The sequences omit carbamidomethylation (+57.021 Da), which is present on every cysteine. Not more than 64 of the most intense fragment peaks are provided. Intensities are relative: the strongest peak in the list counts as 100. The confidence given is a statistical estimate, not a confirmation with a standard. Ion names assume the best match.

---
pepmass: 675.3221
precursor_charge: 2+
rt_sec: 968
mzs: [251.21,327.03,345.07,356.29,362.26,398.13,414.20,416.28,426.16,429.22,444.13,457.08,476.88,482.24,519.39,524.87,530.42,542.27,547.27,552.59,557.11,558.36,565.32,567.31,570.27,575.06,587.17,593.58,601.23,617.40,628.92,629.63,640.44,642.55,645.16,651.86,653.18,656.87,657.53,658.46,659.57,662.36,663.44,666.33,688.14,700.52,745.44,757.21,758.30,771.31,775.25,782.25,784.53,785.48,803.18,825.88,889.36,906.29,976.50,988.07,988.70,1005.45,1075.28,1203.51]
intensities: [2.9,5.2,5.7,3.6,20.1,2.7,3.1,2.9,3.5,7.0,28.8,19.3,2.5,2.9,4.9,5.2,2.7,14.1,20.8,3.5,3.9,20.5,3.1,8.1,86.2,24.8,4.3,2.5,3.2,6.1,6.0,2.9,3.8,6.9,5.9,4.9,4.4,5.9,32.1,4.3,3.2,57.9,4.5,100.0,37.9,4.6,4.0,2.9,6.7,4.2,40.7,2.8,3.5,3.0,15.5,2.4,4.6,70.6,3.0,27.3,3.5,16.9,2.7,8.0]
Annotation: b3-H2O (327.03); y3 (362.26); b4-H2O (426.16); b4 (444.13); y5 (547.27); b5-H2O (557.11); y10-H2O^2+ or b5-NH3 (558.36); y10^2+ (567.31); b5 (575.06); y6-NH3 (645.16); y6 (662.36); y6 isotope (663.44); precursor-H2O^2+ (666.33); b6 (688.14); y7-H2O (757.21); y7-NH3 (758.30); y7 (775.25); b7 (803.18); y8-NH3 (889.36); y8 (906.29); y9 (1005.45); b10 (1075.28); b11 (1203.51)
Match: DTQVMIDGQSQK
Posterior probability: 99%
Mods: none
Elemental formula: C54H92N16O22S
Explained intensity: 61%
Backbone bonds with an ion: 9 of 11
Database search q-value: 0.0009
Source protein: Transcriptional attenuator, cell envelope-related, LytR family (lp_0593, F9UL63)
Protein positions: 135-146
Protein's organism: Lactiplantibacillus plantarum
Precursor neutral mass: 1348.630 Da
Residues the ladder does not order: D1-T2, G8-Q9

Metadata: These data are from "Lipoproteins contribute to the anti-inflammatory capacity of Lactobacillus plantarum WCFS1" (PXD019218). This one is from Lactiplantibacillus plantarum WCFS1. Experimental condition: strain: WCFS1; material: culture supernatant proteins; medium: chemically defined medium; extract: TCA precipitation, SDS-PAGE gel slices; genotype: lgt deletion mutant; fraction: gel slice 5. The peptides come from proteins digested with trypsin. Fragment spectra were generated by CID and measured on LTQ Orbitrap. Expect fragment mass errors of up to 0.5 m/z.